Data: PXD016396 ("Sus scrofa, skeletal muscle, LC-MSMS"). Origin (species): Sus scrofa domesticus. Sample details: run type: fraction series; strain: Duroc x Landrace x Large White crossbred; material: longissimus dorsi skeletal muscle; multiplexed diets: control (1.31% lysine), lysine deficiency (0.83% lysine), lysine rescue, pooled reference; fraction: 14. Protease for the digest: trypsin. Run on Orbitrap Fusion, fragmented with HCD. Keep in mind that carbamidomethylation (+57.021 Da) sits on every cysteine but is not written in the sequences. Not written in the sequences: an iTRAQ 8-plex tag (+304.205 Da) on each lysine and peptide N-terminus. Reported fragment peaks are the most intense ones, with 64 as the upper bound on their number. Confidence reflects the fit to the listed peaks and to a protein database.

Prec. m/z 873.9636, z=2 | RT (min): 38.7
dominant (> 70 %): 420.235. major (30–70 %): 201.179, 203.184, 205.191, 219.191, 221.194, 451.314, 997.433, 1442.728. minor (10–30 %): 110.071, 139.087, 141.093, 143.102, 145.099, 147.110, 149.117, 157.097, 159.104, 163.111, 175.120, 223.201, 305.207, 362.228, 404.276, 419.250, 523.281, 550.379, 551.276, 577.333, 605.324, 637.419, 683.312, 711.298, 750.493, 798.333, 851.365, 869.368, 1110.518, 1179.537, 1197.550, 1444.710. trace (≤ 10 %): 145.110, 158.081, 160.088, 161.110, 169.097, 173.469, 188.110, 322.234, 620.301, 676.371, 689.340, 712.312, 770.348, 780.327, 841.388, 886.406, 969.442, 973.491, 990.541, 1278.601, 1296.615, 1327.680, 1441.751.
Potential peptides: {"DMCSAQLSVK": "99%"}
Formula: C59[13C]14H127N19[15N]2O23S2 | Calculated monoisotopic mass: 1745.9266 Da | Backbone bonds with an ion: 9 of 9 | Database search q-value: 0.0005 | Measured neutral mass: 1745.913 Da | Residues the ladder does not order: none
Peak assignments:
451.31: y1
550.38: y2
637.42: y3
750.49: y4
1327.68: y9
420.24: b1
551.28: b2
711.30: b3
798.33: b4
869.37: b5
997.43: b6
1110.52: b7
1197.55: b8
1296.62: b9
780.33: b4-H2O
851.37: b5-H2O
1179.54: b8-H2O
1278.60: b9-H2O
523.28: a2
683.31: a3
305.21: intact tag